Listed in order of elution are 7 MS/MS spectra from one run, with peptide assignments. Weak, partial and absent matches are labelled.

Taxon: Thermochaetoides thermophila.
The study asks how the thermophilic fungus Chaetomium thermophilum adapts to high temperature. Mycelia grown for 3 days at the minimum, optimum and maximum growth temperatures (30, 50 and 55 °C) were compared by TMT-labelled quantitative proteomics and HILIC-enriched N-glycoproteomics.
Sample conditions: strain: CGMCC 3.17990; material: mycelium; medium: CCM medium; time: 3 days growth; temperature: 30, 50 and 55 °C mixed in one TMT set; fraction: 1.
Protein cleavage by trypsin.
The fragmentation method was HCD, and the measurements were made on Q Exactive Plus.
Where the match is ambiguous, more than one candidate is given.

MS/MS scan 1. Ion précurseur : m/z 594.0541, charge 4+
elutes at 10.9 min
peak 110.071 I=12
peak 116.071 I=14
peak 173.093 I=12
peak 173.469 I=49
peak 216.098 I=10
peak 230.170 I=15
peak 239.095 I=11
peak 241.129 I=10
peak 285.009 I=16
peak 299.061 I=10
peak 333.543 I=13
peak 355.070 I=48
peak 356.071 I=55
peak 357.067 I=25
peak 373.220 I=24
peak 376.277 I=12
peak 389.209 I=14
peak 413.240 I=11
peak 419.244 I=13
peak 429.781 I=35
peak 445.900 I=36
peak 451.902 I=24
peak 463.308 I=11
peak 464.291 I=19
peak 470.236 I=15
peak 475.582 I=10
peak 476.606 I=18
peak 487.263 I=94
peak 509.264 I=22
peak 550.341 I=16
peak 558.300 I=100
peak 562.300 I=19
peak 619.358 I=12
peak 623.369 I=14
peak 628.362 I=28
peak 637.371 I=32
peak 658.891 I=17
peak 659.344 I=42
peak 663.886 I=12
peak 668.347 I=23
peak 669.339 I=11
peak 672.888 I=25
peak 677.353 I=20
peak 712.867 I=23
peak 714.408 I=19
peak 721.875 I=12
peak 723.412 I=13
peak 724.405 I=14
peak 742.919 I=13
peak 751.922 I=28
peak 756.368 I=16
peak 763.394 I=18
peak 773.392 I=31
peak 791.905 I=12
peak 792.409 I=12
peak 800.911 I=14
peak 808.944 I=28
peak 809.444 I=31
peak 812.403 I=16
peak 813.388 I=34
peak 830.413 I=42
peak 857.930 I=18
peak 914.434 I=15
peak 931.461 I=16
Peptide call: (+229.16)-RK(+229.16)DS(+79.97)ASSTATGNTANTRP, leaning, 65%; alternatively (+229.16)-RK(+229.16)DSAS(+79.97)STATGNTANTRP, doubtful, 15%; alternatively (+229.16)-RK(+229.16)DSASS(+79.97)TATGNTANTRP, doubtful, 15%
The doubt is over which residue is modified.
Fragment ions (first sequence): 116.071 y1; 373.220 y3; 487.263 y4; 558.300 y5; 659.344 y6; 773.392 y7; 830.413 y8; 931.461 y9; 429.781 b3++; 721.875 b9++; 800.911 b11++; 857.930 b12++; 470.236 y4-NH3; 756.368 y7-NH3; 812.403 y8-H2O; 813.388 y8-NH3; 914.434 y9-NH3; 464.291 b4-H3PO4++; 637.371 b8-H3PO4++; 677.353 b8-H2O++; 672.888 b9-H3PO4++; 712.867 b9-H2O++; 723.412 b10-H3PO4++; 763.394 b10-H2O++; 751.922 b11-H3PO4++; 791.905 b11-H2O++; 808.944 b12-H3PO4++; 173.093 int. TA; 216.098 int. NT; 230.170 tag ion; 792.409 b11-H2O++ 13C; 809.444 b12-H3PO4++ 13C

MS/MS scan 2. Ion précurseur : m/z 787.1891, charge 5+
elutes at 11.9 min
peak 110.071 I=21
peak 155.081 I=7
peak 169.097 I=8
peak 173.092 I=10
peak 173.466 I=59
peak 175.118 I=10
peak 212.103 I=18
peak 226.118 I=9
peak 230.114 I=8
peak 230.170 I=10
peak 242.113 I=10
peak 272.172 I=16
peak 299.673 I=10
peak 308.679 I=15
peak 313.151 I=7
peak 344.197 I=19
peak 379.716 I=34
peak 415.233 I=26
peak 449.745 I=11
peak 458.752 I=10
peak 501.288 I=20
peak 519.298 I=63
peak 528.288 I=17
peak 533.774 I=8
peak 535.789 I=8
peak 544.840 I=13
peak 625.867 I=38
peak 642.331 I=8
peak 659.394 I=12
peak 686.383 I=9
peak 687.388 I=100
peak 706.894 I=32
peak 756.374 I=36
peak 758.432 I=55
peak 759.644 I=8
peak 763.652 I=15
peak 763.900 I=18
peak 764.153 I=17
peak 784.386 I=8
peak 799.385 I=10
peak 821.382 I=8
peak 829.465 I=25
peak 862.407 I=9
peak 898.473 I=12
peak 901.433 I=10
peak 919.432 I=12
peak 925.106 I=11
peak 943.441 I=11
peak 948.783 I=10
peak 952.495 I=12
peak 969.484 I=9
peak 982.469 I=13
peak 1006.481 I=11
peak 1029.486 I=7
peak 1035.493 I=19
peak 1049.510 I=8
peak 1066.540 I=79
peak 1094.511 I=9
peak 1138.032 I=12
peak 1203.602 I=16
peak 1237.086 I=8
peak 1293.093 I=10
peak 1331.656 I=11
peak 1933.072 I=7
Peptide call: (+229.16)-TSTPAAAS(-18.01)ATAATQAQSSQHQQHQQHPAQQNQQPR, leaning, 65%; alternatively (+229.16)-TSTPAAASATAATQAQS(-18.01)SQHQQHQQHPAQQNQQPR, doubtful, 5%; alternatively (+229.16)-TSTPAAASATAATQAQSS(-18.01)QHQQHQQHPAQQNQQPR, doubtful, 5%
The doubt is over which residue is modified.
Fragment ions (first sequence): 175.118 y1; 272.172 y2; 528.288 y4; 642.331 y5; 969.484 y8; 1066.540 y9; 533.774 y9++; 1203.602 y10; 1331.656 y11; 519.298 b3; 687.388 b5; 758.432 b6; 829.465 b7; 898.473 b8; 1049.510 y9-NH3; 1094.511 y18-NH3++; 1138.032 y19-NH3++; 501.288 b3-H2O; 659.394 a5; 155.081 int. AT-H2O; 169.097 int. PA; 173.092 int. AT; 212.103 int. AAS(-18.01); 226.118 int. QP; 230.114 int. TQ; 242.113 int. S(-18.01)AT; 313.151 int. AS(-18.01)AT; 110.071 immonium H; 230.170 tag ion

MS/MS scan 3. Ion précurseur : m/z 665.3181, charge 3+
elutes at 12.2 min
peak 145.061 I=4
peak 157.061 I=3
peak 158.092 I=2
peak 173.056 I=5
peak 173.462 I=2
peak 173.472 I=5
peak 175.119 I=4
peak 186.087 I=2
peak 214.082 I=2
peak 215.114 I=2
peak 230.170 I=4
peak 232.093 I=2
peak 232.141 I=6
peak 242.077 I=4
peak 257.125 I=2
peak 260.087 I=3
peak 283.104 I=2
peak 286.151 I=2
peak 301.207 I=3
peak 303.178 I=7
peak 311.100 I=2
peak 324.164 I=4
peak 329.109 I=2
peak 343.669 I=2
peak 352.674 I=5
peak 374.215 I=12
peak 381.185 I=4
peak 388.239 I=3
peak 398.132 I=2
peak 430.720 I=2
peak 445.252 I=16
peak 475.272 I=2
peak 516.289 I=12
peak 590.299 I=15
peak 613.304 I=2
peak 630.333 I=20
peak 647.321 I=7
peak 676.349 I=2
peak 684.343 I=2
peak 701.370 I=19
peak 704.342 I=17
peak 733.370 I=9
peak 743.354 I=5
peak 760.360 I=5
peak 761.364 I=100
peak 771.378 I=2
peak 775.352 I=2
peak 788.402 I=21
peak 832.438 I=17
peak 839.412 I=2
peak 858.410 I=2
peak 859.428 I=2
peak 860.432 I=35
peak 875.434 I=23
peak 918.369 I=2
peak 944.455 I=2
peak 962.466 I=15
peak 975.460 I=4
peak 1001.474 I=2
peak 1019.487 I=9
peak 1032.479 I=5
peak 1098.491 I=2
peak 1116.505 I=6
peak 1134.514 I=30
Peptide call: (+229.16)-ASSDGGGVN(+0.98)GSSSANAAAAGR, fairly confident, 90%
Theoretical neutral mass: 1992.9300 Da; Mass error: +1.2 ppm; Bond coverage: 20 of 20; Order taken from the database: none
Fragment ions: 175.119 y1; 232.141 y2; 303.178 y3; 374.215 y4; 445.252 y5; 516.289 y6; 630.333 y7; 701.370 y8; 788.402 y9; 875.434 y10; 962.466 y11; 1019.487 y12; 1134.514 y13; 301.207 b1; 388.239 b2; 475.272 b3; 590.299 b4; 647.321 b5; 704.342 b6; 761.364 b7; 860.432 b8; 975.460 b9; 1032.479 b10; 158.092 y1-NH3; 215.114 y2-NH3; 286.151 y3-NH3; 613.304 y7-NH3; 684.343 y8-NH3; 771.378 y9-NH3; 858.410 y10-NH3; 944.455 y11-H2O; 1001.474 y12-H2O; 1116.505 y13-H2O; 743.354 b7-H2O; 676.349 a6; 733.370 a7; 832.438 a8; 145.061 int. GS; 173.056 int. DG; 186.087 int. AN; 214.082 int. GSS-H2O; 232.093 int. GSS; 242.077 int. SDG-H2O; 257.125 int. ANA; 260.087 int. SDG; 230.170 tag ion

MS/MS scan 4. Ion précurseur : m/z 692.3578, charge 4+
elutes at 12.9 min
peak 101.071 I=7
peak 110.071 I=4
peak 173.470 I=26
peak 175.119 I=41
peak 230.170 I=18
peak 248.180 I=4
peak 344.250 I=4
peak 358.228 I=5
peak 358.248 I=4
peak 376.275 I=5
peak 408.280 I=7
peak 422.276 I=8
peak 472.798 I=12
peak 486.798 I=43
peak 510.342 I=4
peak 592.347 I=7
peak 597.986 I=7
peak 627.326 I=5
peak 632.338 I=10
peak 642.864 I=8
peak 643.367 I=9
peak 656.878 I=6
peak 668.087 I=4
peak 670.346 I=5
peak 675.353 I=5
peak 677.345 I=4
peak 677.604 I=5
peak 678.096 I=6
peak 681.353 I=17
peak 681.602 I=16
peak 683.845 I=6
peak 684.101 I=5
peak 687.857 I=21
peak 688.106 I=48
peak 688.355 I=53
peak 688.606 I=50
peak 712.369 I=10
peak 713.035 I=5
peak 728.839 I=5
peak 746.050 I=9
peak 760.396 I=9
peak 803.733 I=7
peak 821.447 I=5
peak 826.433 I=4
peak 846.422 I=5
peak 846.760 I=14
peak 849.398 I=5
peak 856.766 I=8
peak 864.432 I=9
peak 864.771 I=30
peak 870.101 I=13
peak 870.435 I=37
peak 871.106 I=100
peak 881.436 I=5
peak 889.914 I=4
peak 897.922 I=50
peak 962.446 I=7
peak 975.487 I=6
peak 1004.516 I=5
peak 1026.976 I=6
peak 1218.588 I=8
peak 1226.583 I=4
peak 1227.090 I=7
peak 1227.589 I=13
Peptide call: unassigned

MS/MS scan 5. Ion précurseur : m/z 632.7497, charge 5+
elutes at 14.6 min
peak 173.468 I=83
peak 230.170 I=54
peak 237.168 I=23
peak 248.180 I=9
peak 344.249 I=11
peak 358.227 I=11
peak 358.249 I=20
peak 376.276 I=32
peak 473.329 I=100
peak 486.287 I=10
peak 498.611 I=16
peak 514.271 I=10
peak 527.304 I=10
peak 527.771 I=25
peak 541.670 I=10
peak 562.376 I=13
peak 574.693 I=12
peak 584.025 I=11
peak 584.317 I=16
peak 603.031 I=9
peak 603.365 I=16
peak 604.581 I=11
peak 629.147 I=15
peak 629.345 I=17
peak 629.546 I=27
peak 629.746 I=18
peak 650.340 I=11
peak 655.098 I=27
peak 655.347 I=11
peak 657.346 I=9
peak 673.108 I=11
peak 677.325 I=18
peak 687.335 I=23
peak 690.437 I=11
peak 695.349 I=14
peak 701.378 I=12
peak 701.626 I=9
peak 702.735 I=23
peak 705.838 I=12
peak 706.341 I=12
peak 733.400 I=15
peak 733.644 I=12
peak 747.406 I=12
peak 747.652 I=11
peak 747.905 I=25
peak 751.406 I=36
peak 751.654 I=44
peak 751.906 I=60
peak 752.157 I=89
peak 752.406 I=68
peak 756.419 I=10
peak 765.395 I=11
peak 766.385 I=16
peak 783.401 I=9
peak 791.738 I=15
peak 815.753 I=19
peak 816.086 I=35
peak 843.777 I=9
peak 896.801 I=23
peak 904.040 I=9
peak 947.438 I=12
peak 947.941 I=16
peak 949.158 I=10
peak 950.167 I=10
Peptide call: (+229.16)-QK(+229.16)PPK(+229.16)PSGNQGPSDNATDSAPK(+229.16) plus a sodium ion in place of a proton (+21.982 Da), site not determined, tentative, 40%
Fragment ions: 376.276 y1; 473.329 y2; 237.168 y2++; 527.771 y8++; 677.325 y11++; 705.838 y12++; 947.438 y17++; 783.401 y19+++; 815.753 y20+++; 358.227 b1; 358.249 b2++; 584.025 b10+++; 904.040 b11++; 603.031 b11+++; 702.735 b14+++; 843.777 b18+++; 629.147 prec-H2O^5; 629.345 prec-NH3^5; 230.170 tag ion; 603.365 b11+++ 13C; 629.546 prec-NH3^5 13C; 629.746 prec-NH3^5 13C2; 706.341 y12++ 13C; 816.086 y20+++ 13C; 947.941 y17++ 13C

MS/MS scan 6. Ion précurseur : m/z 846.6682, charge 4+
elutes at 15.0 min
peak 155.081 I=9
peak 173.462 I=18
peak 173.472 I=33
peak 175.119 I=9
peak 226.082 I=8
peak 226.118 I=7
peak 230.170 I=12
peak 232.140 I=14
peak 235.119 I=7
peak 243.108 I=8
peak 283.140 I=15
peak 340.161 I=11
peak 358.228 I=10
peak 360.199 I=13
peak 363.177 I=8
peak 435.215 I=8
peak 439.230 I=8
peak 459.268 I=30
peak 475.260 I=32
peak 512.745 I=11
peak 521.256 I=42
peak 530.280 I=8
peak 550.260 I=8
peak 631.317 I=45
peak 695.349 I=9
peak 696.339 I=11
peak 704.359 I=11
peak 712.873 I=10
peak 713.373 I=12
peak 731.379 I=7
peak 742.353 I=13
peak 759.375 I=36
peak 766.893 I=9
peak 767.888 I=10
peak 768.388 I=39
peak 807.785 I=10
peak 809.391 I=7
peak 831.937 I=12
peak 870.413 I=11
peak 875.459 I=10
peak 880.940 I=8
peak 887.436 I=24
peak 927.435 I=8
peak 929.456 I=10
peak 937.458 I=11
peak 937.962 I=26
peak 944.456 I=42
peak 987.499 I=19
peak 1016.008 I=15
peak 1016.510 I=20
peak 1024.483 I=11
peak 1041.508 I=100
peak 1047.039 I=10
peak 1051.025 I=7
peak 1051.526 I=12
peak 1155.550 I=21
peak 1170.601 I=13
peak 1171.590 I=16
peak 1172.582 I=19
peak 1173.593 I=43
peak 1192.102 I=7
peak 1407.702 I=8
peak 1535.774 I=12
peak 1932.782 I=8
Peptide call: (+229.16)-QNQQTNLNPHQPQN(+0.98)VGAQNPGQQGDVQGR via the M+1 peak, doubtful, 25%; alternatively (+229.16)-QN(+0.98)QQTN(+0.98)LNPHQPQNVGAQNPGQQGDVQGR, doubtful, 10%; alternatively (+229.16)-QNQQTNLNPHQPQNVGAQ(+0.98)NPGQQGDVQGR via the M+1 peak, doubtful, 5%
Fragment ions (first sequence): 175.119 y1; 232.140 y2; 360.199 y3; 459.268 y4; 631.317 y6; 759.375 y7; 887.436 y8; 944.456 y9; 1041.508 y10; 521.256 y10++; 1155.550 y11; 358.228 b1; 1170.601 b8; 766.893 b11++; 742.353 y7-NH3; 870.413 y8-NH3; 435.215 y8-H2O++; 927.435 y9-NH3; 1024.483 y10-NH3; 512.745 y10-NH3++; 155.081 int. PG; 226.118 int. QP; 235.119 int. PH; 243.108 int. NQ; 283.140 int. PGQ; 340.161 int. QNP; 363.177 int. PHQ; 439.230 int. NLNP; 230.170 tag ion

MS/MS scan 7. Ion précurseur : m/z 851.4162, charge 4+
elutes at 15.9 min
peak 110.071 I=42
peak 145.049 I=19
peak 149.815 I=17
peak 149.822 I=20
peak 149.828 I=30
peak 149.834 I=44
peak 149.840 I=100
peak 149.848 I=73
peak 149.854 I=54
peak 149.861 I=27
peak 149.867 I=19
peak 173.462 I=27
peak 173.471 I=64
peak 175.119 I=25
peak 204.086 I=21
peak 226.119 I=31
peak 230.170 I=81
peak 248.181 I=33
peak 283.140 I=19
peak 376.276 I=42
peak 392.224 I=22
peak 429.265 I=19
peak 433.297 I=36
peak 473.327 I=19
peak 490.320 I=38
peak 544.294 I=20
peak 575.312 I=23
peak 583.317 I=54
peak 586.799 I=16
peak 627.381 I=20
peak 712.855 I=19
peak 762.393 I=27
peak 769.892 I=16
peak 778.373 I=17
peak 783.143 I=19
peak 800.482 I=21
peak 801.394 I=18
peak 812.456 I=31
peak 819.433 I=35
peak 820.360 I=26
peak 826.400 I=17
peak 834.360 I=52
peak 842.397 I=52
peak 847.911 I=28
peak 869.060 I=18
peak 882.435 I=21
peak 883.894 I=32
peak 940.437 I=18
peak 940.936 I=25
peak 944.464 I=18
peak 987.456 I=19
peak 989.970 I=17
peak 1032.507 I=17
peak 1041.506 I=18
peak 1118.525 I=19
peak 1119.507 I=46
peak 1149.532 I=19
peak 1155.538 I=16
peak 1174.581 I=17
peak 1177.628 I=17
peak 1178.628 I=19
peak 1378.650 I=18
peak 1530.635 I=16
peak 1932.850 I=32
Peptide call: (+229.16)-QADQEGEQGDQDHVIVSGDPNAAANH(+57.02)GK(+229.16), leaning, 75%
Fragment ions: 376.276 y1; 433.297 y2; 627.381 y3; 812.456 y5; 583.317 y9++; 712.855 y12++; 762.393 y13++; 429.265 b2; 544.294 b3; 801.394 b5; 987.456 b7; 1530.635 b12; 834.360 b13++; 883.894 b14++; 940.437 b15++; 989.970 b16++; 1119.507 b19++; 283.140 int. PNA; 110.071 immonium H; 230.170 tag ion; 940.936 b15++ 13C